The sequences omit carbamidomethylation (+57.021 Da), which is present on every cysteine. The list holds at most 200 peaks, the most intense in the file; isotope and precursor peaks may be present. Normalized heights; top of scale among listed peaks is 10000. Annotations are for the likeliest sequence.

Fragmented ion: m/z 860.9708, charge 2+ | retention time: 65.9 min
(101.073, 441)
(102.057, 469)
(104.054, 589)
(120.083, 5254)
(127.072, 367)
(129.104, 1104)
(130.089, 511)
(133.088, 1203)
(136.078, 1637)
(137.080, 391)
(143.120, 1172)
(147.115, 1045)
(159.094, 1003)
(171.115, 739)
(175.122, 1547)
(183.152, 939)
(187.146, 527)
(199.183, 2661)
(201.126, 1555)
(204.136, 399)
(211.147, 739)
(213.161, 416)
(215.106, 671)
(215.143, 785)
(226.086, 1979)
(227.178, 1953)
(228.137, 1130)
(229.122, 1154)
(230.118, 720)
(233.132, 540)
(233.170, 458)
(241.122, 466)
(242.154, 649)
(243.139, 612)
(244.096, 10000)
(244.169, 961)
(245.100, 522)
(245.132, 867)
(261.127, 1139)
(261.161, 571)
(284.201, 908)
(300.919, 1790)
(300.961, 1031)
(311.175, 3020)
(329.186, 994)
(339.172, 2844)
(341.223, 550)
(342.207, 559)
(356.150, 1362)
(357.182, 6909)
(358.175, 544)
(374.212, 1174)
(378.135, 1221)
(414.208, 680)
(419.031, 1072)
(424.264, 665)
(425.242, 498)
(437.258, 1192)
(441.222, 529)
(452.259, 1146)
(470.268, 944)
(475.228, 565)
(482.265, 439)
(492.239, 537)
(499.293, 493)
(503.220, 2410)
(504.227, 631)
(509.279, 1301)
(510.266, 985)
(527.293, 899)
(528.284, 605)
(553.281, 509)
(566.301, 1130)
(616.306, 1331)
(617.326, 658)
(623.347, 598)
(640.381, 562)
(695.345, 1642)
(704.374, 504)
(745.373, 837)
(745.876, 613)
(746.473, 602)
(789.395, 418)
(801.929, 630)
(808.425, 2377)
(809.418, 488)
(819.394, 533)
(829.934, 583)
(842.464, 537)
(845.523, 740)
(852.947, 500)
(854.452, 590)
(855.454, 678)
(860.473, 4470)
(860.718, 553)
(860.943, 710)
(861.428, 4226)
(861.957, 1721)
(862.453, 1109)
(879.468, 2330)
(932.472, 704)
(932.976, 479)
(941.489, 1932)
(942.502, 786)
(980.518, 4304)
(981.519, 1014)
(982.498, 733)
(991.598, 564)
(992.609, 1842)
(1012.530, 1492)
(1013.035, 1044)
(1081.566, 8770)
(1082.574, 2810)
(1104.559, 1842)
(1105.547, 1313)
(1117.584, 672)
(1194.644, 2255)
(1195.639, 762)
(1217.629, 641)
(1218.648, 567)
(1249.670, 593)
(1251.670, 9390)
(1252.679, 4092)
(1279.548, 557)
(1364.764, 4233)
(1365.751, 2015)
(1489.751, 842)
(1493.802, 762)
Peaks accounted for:
* 175.122 = y1
* 437.258 = y3
* 566.301 = y4
* 695.345 = y5
* 808.425 = y6
* 879.468 = y7
* 980.518 = y8
* 1081.566 = y9
* 1194.644 = y10
* 1251.670 = y11
* 1364.764 = y12
* 244.096 = b2
* 357.182 = b3
* 470.268 = b4
* 527.293 = b5
* 640.381 = b6
* 842.464 = b8
* 226.086 = b2-H2O
* 339.172 = b3-H2O
* 452.259 = b4-H2O
* 509.279 = b5-H2O
* 510.266 = b5-NH3
* 623.347 = b6-NH3
* 102.057 = a1
* 329.186 = a3
* 499.293 = a5
* 143.120 = internal LG-CO
* 171.115 = internal LG
* 187.146 = internal LT-CO
* 199.183 = internal IL-CO
* 215.143 = internal LT
* 227.178 = internal IL
* 228.137 = internal NI
* 243.139 = internal IE
* 284.201 = internal ILG
* 341.223 = internal NIL
* 136.078 = Y immonium
* 137.080 = Y immonium iso1
* 245.100 = b2 iso1
* 981.519 = y8 iso1
* 1082.574 = y9 iso1
* 1195.639 = y10 iso1
* 1252.679 = y11 iso1
Call: ENILGLTTAIEEYVR
P(correct): 99%
Mods: none
Calculated mass: 1719.9043 Da
Error: +13.2 ppm
Intensity explained: 52%
Neutral mass: 1719.927 Da
Residues whose order the peaks leave open: E1-N2, Y13-V14

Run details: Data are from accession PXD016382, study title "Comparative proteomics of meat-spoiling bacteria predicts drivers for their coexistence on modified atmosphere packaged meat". The sample: material: bacterial cells; medium: meat simulation medium; time: exponential growth phase. Proteins were cut into peptides with trypsin. The fragmentation method was HCD, and the measurements were made on Q Exactive HF-X.